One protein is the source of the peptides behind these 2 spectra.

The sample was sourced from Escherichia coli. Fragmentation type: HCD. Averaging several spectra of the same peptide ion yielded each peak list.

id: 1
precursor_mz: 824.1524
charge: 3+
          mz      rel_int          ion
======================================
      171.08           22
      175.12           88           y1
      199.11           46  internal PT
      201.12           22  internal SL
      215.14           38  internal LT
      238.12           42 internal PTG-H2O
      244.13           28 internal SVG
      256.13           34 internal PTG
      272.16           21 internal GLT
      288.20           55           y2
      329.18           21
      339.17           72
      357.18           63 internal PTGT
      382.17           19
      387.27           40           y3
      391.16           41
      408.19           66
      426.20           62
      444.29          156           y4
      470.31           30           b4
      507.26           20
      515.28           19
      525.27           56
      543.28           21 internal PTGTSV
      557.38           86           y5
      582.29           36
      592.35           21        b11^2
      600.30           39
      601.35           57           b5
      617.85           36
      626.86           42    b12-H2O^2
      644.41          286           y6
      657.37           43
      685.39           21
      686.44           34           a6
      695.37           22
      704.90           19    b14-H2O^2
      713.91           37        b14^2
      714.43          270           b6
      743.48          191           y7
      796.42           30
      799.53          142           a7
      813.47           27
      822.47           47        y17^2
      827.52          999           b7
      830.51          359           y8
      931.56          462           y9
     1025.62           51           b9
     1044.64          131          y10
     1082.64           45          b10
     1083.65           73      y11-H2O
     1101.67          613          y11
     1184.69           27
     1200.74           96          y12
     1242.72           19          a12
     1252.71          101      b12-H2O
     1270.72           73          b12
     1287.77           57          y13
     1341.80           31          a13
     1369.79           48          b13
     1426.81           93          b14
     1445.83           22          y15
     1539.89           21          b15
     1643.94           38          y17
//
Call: SRIIMLIPTGTSVGLTSVSLGVIR (0.99)

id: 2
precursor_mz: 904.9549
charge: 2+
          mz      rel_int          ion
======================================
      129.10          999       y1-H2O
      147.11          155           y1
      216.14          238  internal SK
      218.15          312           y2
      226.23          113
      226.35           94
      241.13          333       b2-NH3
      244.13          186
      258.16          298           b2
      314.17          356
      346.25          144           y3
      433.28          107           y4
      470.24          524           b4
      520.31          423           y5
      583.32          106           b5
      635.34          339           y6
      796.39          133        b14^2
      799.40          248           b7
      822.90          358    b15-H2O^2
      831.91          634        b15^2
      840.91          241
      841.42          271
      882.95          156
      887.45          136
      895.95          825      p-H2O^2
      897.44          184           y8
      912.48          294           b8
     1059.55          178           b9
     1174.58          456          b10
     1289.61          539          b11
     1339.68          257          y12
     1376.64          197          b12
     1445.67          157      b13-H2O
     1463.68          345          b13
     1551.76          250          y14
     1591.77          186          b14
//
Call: TRPDLSEIFDDSSKAK (0.99)

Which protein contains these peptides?
Phosphate acetyltransferase (pta, P0A9M8).

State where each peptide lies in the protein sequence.
SRIIMLIPTGTSVGLTSVSLGVIR (2-25), TRPDLSEIFDDSSKAK (185-200).

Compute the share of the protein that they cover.
Coverage 6% (40/714 residues).